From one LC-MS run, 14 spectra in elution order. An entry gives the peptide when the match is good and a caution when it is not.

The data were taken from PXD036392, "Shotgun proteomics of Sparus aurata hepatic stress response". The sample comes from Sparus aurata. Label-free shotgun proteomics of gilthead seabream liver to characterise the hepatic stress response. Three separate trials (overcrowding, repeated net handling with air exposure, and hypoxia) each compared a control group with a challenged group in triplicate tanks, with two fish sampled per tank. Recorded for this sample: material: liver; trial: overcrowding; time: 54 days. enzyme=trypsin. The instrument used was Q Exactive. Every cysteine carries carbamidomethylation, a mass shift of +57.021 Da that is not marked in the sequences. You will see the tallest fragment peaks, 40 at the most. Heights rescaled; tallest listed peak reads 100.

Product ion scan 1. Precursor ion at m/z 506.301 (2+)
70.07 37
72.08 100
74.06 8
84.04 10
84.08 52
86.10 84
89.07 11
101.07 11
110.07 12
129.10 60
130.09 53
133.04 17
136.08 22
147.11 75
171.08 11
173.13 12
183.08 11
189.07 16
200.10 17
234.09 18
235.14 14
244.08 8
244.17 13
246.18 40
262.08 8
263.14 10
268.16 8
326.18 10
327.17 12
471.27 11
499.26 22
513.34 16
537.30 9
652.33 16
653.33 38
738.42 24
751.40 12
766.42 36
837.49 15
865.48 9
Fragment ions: y1 = 147.11, y2 = 246.18, y5 = 513.34, b5 = 499.26, b7 = 653.33, b8 = 766.42, b9 = 865.48, y1-H2O = 129.10, y1-NH3 = 130.09, a5 = 471.27, a8 = 738.42, a9 = 837.49, int. AVP = 268.16, P immonium = 70.07, V immonium = 72.08, K-NH3 immonium = 84.08, L/I immonium = 86.10
Putative peptide: GRDAVPGLVK - fairly high

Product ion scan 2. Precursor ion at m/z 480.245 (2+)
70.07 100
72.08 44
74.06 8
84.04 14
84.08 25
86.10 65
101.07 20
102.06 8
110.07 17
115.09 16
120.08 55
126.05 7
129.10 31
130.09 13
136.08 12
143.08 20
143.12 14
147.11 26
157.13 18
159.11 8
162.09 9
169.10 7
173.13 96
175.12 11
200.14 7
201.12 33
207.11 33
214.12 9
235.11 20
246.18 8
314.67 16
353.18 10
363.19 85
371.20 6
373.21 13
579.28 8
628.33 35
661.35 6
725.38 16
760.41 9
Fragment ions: y1 = 147.11, y3 = 373.21, y6 = 628.33, y6^2 = 314.67, y7 = 725.38, y7^2 = 363.19, b2 = 235.11, y1-H2O = 129.10, y1-NH3 = 130.09, a2 = 207.11, int. PA = 169.10, int. SPPA = 353.18, int. PPASPE = 579.28, P immonium = 70.07, E-H2O immonium = 84.04, K-NH3 immonium = 84.08, E immonium = 102.06, F immonium = 120.08
Putative peptide: FSPPASPEK - high

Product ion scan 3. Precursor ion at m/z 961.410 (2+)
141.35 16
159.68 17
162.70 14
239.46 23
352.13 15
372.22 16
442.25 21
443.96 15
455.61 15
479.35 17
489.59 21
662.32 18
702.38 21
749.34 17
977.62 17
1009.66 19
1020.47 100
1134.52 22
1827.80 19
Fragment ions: y6 = 662.32, y7 = 749.34, y10 = 1020.47, y11 = 1134.52
Putative peptide: YSDFSSTNPSSSQSQGSR - low

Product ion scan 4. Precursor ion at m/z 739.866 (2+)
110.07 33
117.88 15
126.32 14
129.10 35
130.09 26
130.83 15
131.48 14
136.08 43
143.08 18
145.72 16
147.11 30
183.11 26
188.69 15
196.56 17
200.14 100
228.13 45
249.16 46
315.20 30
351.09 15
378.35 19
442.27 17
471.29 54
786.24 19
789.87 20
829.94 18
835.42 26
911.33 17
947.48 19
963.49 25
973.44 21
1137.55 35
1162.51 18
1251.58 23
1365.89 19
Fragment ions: y1 = 147.11, y4 = 471.29, y7 = 835.42, y8 = 963.49, y10 = 1137.55, b2 = 228.13, y1-H2O = 129.10, y1-NH3 = 130.09, a2 = 200.14, Y immonium = 136.08
Putative peptide: NLNSSQYNSPINK - high

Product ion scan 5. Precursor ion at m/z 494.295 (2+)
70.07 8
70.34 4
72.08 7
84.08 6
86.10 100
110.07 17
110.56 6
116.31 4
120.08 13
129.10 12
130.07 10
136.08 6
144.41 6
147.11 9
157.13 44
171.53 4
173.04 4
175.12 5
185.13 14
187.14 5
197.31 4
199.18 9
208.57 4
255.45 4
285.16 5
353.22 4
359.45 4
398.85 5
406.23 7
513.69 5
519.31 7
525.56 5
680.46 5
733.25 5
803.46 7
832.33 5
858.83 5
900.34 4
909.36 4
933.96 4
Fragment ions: y1 = 147.11, y4 = 406.23, y5 = 519.31, y8 = 803.46, b2 = 185.13, y1-H2O = 129.10, a2 = 157.13, int. LGN = 285.16, K-NH3 immonium = 84.08, L/I immonium = 86.10
Putative peptide: ALGNLISATK - fairly high

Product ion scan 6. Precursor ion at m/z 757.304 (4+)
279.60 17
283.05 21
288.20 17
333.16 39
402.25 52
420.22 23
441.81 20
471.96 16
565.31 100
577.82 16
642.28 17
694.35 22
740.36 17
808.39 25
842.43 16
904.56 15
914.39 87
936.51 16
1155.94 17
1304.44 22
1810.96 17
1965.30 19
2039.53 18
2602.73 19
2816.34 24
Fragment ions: y2 = 288.20, y3 = 402.25, y4 = 565.31, y5 = 694.35, y6 = 808.39, b11 = 1304.44
Putative peptide: TLFHDDDDDDDMGAHSTSGADNEYNLR - low

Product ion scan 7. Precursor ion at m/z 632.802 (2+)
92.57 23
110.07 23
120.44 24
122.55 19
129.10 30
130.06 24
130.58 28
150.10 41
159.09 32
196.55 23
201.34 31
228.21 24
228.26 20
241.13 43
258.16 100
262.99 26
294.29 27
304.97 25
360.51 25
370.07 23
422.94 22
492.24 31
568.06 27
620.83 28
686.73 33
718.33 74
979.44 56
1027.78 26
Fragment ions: y4 = 492.24, y6 = 718.33, y8 = 979.44, a2 = 258.16, W immonium = 159.09
Putative peptide: WVNFPESETR - fairly high

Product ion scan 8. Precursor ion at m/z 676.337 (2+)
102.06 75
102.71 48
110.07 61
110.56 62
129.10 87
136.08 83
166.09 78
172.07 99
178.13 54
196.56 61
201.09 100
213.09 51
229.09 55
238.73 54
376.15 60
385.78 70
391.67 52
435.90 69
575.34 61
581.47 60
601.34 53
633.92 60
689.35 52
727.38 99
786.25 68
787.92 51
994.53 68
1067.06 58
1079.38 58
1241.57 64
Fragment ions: y6 = 727.38, y9 = 994.53, b2 = 172.07, b3 = 229.09, y1-H2O = 129.10, E immonium = 102.06
Putative peptide: NGGEPAVAFQFSK - fairly high

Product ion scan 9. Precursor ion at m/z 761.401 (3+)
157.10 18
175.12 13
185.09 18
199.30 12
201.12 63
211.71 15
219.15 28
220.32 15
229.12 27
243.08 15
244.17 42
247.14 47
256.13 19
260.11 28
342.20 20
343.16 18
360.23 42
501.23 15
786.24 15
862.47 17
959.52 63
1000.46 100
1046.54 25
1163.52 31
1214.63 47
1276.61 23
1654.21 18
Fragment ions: y1 = 175.12, y8 = 862.47, y9 = 959.52, y10 = 1046.54, y12 = 1214.63, b2 = 229.12, b3 = 342.20, a2 = 201.12, int. PSA = 256.13, int. SPSA = 343.16
Putative peptide: DIISPSLSPSAPASPTPTSTLSR - fairly high

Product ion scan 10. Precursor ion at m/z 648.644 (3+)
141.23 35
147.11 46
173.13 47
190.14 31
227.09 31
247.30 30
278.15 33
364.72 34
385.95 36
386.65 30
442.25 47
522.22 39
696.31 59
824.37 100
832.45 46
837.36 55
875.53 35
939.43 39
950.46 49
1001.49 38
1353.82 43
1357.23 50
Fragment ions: y1 = 147.11, y2 = 278.15, y4 = 522.22, y7 = 837.36, y8 = 950.46, b7 = 696.31, b9 = 824.37
Putative peptide: VHGDVGMAGVAIDTVEDMK - fairly high

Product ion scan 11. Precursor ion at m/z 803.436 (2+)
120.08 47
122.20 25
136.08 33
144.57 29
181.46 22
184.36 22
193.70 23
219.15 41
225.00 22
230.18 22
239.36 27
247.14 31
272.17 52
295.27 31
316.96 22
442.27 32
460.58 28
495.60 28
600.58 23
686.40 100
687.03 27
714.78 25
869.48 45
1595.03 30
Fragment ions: y2 = 272.17, y8 = 869.48, b2 = 247.14, a2 = 219.15, F immonium = 120.08, Y immonium = 136.08
Putative peptide: VFVYEVGEQIAVPR - low

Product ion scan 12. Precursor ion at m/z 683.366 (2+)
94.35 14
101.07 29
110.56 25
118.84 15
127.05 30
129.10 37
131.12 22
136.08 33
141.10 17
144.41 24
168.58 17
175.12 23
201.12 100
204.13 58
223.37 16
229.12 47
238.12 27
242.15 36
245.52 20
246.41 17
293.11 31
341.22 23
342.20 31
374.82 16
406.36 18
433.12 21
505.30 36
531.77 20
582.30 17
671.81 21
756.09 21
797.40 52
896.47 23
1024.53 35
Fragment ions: y2 = 204.13, y5 = 505.30, y7 = 797.40, y8 = 896.47, y9 = 1024.53, b2 = 229.12, b3 = 342.20, y1-H2O = 129.10, a2 = 201.12, int. LQ = 242.15, int. YE = 293.11, int. LQV = 341.22, Q immonium = 101.07, Y immonium = 136.08
Putative peptide: DILQVYELSTGK - high

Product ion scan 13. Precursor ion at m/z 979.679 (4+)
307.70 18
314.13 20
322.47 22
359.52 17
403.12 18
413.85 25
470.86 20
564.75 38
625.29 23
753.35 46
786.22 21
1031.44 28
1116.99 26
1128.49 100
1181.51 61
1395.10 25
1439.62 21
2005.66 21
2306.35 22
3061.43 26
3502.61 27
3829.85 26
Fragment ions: y5 = 625.29, y6 = 753.35, y8 = 1031.44, y9 = 1128.49, y9^2 = 564.75, b20^2 = 1116.99, b21^2 = 1181.51, y12-H2O = 1439.62
Putative peptide: ITAAEALAHSYFSQYHDPDDEPEAEPYDQSFESR - low

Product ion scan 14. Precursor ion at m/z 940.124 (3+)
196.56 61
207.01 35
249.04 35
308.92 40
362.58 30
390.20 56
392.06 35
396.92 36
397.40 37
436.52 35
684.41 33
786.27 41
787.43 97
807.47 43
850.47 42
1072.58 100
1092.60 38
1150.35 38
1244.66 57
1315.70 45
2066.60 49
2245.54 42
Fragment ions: y4 = 390.20, y8 = 787.43, y10 = 1072.58, y12 = 1244.66, y13 = 1315.70
Putative peptide: MQEQDEDATLTQLATAWVNIAVGGEK - low